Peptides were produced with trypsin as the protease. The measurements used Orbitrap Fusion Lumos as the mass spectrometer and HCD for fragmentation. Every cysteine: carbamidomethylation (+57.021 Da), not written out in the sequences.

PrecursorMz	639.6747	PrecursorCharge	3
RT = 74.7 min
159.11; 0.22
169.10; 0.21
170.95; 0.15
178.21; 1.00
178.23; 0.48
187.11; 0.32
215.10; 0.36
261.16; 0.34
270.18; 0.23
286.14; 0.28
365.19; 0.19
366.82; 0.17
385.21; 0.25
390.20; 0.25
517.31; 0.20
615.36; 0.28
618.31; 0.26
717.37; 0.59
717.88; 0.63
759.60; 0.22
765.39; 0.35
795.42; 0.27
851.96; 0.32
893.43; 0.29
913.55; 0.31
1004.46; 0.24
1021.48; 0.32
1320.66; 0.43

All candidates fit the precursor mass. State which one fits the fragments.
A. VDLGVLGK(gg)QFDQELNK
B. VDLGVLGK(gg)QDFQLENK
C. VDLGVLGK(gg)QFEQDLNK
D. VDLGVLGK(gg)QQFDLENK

Chosen: D (VDLGVLGK(gg)QQFDLENK).

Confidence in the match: 99%
Marked peaks: y(11)(2+) isotope at 717.88; y(11)(2+) at 717.37; y(10) at 1320.66; b(2) at 215.10; y(6) at 765.39; y(2) at 261.16; y(14)(2+) at 851.96; y(8) at 1021.48; a(2) at 187.11; y(7) at 893.43; int DLG at 286.14; y(13)(2+) at 795.42; y(5) at 618.31; b(4) at 385.21; y(3) at 390.20; y(8)-NH3 at 1004.46; int LGV at 270.18